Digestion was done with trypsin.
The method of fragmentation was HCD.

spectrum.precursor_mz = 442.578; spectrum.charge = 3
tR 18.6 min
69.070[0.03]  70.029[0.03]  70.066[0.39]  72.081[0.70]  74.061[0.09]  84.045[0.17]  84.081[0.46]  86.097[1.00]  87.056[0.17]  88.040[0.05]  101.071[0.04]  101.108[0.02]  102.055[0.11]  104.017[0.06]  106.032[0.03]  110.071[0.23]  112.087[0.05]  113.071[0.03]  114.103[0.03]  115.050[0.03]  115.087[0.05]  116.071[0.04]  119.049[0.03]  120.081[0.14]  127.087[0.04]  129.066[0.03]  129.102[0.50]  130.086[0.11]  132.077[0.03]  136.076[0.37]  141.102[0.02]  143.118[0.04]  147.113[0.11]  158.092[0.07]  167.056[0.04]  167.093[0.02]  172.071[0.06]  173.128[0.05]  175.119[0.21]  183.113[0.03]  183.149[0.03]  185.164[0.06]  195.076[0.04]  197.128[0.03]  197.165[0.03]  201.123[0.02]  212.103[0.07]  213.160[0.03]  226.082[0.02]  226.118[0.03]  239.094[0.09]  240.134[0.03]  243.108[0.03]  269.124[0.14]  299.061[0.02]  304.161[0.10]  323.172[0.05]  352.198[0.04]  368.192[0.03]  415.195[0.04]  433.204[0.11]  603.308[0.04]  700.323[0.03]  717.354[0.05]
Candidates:
  KIPNGVNGIEER, probability 85%
  KIPNGVNGLEER, probability 5%
I/L variants: identical fragment masses.
Chemical formula: C56H96N18O19
Cleavages seen: 5 of 11
Precursor neutral mass: 1324.712 Da
Interpreted peaks (best match):
  175.119 y1
  304.161 y2
  433.204 y3
  603.308 y5
  717.354 y6
  158.092 y1-NH3
  415.195 y3-H2O
  700.323 y6-NH3
  101.108 a1
  172.071 internal NG
  212.103 internal PN
  269.124 internal PNG
  368.192 internal PNGV
  70.066 P immonium
  72.081 V immonium
  84.045 E-H2O immonium
  84.081 K-NH3 immonium
  86.097 L/I immonium
  87.056 N immonium
  102.055 E immonium
  112.087 R-NH3 immonium